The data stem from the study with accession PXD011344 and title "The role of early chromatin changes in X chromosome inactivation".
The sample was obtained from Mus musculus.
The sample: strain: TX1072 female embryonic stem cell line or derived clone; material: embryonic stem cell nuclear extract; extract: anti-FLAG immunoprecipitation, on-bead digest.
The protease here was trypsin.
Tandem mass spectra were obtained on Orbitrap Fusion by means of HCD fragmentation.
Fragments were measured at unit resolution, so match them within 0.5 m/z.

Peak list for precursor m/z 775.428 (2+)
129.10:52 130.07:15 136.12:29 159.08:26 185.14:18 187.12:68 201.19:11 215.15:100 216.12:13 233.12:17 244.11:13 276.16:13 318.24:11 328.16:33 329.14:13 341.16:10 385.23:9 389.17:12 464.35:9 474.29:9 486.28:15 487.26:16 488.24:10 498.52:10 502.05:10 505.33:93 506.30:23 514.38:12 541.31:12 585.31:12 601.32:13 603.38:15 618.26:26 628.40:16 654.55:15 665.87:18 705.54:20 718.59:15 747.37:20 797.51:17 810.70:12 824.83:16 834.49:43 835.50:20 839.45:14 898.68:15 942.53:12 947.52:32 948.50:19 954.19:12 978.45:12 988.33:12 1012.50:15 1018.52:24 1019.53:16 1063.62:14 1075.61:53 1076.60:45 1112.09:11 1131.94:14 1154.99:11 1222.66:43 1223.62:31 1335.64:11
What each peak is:
ion	m/z
y5	505.33
y6	618.26
y7	747.37
y8	834.49
y9	947.52
y9²⁺	474.29
y10	1018.52
y11	1075.61
y12	1222.66
y13	1335.64
b2	215.15
b3	328.16
b6	603.38
y1-H2O	129.10
y5-H2O	487.26
y6-NH3	601.32
b5-H2O	514.38
b6-H2O	585.31
a2	187.12
y5 isotope	506.30
y8 isotope	835.50
y9 isotope	948.50
y10 isotope	1019.53
y11 isotope	1076.60
y12 isotope	1223.62
Candidate peptides: {"TLLFGALSEIPSSSK": "very strong, 99%"}
Modified residues: none
Formula: C70H116N16O23
Monoisotopic mass: 1548.8399 Da
Explained intensity: 60%
Protein: Treslin (Ticrr, Q8BQ33)
Species: Mus musculus
Order not shown by the fragments: T1-L2, P11-K15